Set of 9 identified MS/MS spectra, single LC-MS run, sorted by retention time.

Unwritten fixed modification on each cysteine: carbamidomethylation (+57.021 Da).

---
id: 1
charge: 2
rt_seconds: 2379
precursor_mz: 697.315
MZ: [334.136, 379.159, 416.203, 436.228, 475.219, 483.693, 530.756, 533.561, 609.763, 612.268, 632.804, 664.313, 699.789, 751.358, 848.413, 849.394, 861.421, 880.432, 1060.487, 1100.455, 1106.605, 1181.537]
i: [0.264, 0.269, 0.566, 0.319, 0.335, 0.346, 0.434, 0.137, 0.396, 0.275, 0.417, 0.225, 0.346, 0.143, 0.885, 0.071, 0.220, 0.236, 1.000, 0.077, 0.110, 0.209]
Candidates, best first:
* GFEPDPSDSLSSR (prob. 90%)
Fragment ions: y10+ 1060.487; y8+ 848.413; y8-NH3++ 416.203; y10++ 530.756; b3+ 334.136; y6+ 664.313; y7+ 751.358

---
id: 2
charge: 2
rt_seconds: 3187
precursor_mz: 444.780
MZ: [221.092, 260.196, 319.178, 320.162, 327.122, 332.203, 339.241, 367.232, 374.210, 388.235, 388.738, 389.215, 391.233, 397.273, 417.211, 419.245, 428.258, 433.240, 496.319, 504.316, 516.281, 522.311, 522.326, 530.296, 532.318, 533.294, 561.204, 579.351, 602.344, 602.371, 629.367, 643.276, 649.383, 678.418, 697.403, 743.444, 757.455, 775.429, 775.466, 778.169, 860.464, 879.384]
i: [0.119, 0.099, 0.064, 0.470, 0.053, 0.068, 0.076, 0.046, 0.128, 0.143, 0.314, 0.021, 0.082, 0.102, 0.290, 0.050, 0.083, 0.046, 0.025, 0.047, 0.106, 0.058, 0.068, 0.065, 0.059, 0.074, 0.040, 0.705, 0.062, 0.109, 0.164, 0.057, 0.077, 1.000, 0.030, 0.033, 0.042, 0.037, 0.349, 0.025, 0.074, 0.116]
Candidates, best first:
* LPVGYVLK (prob. 99%)
Fragment ions: y6+ 678.418; y5+ 579.351; int VGY 320.162; y7+ 775.466; int PVGY 417.211; b6+ 629.367; y7++ 388.235; int GY 221.092; int PVGYV 516.281; y2+ 260.196; y4+ 522.326; b5+ 530.296; y4-H2O+ 504.316; b4+ 367.232; int GYVL 433.240

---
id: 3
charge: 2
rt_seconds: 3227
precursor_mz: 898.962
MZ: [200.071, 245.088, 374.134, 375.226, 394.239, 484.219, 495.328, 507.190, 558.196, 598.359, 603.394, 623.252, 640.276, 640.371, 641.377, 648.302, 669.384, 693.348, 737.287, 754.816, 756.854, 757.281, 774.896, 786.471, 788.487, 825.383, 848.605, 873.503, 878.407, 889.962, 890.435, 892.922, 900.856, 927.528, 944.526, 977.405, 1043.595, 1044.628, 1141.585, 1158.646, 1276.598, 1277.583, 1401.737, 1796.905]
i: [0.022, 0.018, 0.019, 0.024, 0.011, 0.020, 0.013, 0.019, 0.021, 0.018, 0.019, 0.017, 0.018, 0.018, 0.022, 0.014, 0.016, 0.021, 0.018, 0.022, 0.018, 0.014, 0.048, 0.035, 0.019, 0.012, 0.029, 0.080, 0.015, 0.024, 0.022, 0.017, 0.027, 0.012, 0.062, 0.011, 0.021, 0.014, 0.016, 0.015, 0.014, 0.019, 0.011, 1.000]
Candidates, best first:
* TFFNEDVASPSVKVEK (prob. 99%)
Fragment ions: precursor+ 1796.905; y8+ 873.503; y9+ 944.526; y14++ 774.896; y7+ 786.471; y3+ 375.226; precursor-H2O++ 889.962; precursor-NH3++ 890.435; y10+ 1043.595; b12-NH3+ 1277.583; b6-NH3+ 737.287; y11+ 1158.646; b12-H2O+ 1276.598; y9-NH3+ 927.528; y13+ 1401.737

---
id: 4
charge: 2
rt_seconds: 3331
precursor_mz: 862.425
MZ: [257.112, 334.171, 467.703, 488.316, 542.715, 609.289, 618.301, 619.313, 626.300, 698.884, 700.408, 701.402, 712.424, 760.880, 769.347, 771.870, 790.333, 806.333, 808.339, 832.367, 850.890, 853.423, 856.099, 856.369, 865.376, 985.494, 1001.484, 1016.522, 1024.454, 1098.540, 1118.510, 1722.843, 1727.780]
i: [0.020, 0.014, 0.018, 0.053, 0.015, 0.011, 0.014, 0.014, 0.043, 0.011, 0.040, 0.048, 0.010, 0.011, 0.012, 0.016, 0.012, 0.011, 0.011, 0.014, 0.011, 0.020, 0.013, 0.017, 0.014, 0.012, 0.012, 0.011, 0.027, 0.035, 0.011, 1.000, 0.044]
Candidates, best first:
* GFGNIHPGEDPDLSIR (prob. 90%)
Fragment ions: y4+ 488.316; b6+ 626.300; y10+ 1098.540; b10+ 1024.454; precursor-H2O++ 853.423; y11++ 618.301; y9+ 1001.484; y11-H2O++ 609.289

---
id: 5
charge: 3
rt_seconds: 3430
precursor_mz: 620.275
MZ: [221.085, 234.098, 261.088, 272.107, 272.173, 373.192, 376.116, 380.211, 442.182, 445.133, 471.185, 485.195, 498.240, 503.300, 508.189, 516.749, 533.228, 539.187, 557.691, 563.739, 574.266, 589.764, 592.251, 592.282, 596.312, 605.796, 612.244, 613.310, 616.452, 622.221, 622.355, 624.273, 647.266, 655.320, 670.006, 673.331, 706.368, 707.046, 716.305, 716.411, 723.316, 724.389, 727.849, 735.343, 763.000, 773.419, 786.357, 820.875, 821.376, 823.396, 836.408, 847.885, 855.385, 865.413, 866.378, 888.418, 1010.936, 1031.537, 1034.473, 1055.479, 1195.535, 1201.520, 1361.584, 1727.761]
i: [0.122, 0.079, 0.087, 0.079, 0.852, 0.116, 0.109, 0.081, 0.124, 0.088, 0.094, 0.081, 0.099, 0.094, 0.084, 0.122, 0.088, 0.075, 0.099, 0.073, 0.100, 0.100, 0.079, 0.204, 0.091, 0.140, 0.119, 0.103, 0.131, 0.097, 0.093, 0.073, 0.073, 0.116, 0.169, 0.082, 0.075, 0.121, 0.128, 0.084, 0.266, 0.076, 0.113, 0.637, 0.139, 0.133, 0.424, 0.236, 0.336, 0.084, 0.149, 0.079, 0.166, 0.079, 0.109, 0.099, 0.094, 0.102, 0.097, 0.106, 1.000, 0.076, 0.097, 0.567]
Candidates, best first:
* MSADMESIMKGYQDPR (prob. 90%)
Fragment ions: y2+ 272.173; y6+ 735.343; y15+ 1727.761; y14++ M+1 821.376; y14++ 820.875; y15-H2O++ 855.385; y12++ 727.849; int DME 376.116; y4-NH3+ 498.240; b3-H2O+ 272.107

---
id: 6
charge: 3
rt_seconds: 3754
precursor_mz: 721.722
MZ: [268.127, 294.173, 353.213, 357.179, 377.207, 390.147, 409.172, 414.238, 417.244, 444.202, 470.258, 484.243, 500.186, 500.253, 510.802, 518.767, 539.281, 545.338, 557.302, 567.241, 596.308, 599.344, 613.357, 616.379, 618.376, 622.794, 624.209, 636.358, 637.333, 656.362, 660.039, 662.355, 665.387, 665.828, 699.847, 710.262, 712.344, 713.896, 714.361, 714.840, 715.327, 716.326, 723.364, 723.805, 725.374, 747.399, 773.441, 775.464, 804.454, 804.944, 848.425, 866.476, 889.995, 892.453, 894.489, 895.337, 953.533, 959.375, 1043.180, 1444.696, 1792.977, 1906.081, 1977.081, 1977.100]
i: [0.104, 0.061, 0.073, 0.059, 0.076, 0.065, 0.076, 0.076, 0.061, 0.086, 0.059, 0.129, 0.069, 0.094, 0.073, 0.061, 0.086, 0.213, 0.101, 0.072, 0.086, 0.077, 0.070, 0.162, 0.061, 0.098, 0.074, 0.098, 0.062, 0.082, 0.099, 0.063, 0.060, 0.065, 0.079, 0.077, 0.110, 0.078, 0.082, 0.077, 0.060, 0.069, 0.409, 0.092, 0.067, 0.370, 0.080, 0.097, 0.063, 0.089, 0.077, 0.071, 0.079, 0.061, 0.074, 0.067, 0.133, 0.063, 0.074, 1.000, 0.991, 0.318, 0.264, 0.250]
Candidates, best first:
* GEAISVIADKYDVSVAEIKR (prob. 90%)
Fragment ions: y16+ 1792.977; y13++ 747.399; y17+ 1906.081; y18+ 1977.100; y4+ 545.338; y5+ 616.379; y17++ 953.533; b6+ 557.302; b6-H2O+ 539.281; y5-NH3+ 599.344

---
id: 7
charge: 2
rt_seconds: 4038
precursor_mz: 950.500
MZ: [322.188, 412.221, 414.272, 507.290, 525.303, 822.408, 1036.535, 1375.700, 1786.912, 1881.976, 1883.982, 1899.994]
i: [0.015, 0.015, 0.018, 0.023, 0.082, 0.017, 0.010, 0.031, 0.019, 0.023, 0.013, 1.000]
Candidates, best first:
* IPVSQPQNTIGNITDFR (prob. 90%)
Fragment ions: precursor+ 1899.994; b5+ 525.303; y12+ 1375.700; b5-H2O+ 507.290; y16+ 1786.912; y7+ 822.408; y2+ 322.188; y9+ 1036.535

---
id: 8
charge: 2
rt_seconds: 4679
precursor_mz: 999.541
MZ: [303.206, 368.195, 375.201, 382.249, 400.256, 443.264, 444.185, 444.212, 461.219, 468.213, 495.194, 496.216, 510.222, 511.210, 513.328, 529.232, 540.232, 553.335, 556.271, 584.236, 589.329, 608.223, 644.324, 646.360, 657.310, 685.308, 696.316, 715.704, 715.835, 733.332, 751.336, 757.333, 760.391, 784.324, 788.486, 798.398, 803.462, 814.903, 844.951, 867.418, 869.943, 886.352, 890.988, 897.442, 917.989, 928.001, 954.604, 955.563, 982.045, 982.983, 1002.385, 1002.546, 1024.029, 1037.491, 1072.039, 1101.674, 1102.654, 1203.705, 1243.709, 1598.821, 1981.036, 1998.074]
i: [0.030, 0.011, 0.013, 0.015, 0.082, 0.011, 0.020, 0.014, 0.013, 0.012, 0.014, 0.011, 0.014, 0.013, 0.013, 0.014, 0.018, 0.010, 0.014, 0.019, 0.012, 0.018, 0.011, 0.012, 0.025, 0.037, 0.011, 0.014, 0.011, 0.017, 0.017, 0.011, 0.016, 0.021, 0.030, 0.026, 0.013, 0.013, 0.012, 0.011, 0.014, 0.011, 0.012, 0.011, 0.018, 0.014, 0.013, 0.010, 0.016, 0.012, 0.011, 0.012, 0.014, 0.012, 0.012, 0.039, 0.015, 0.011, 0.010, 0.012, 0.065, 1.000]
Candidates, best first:
* AFSSYNNIFAELKIPGVK (prob. 90%)
Fragment ions: precursor+ 1998.074; y4+ 400.256; y10+ 1101.674; y3+ 303.206; b7+ 784.324; b17-NH3++ 917.989; y4-H2O+ 382.249; y14++ 803.462; y9+ 954.604; b14+ 1598.821

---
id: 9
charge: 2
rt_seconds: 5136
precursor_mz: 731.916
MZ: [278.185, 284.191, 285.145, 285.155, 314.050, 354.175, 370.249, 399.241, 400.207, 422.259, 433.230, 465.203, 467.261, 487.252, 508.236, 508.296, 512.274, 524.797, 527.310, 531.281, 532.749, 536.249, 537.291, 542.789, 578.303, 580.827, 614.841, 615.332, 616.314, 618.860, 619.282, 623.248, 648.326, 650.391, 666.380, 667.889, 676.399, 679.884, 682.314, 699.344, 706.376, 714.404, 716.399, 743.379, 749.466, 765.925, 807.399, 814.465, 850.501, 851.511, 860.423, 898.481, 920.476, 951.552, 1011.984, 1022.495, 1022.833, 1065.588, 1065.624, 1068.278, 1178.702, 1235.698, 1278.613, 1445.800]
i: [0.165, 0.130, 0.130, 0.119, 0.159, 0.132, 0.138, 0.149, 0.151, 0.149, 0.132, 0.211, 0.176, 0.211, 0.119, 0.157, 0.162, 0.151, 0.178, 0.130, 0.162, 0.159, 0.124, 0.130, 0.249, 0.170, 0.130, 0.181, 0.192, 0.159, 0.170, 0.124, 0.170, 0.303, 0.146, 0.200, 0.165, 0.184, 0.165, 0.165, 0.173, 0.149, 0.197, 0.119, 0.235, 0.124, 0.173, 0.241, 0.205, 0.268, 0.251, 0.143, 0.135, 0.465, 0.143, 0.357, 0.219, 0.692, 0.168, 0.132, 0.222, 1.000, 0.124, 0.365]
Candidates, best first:
* NLGLNTTVNYILK (prob. 99%)
Fragment ions: y11+ 1235.698; y9+ 1065.588; y8+ 951.552; y5+ 650.391; y6+ 749.466; y7+ 850.501; y10-H2O++ 580.827; b5+ 512.274; y9-NH3++ 524.797; y12-NH3++ 666.380; b3+ 285.155

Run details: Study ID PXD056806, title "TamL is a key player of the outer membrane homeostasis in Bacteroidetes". The sample was taken from Flavobacterium johnsoniae. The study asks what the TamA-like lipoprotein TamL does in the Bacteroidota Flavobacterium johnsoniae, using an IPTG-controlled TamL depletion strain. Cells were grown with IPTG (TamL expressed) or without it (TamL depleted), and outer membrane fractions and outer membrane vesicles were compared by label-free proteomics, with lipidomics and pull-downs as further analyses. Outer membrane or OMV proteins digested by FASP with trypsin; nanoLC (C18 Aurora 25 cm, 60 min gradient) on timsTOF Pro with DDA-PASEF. Sample details: medium: CYE medium. Digestion: trypsin. Instrument used: timsTOF Pro.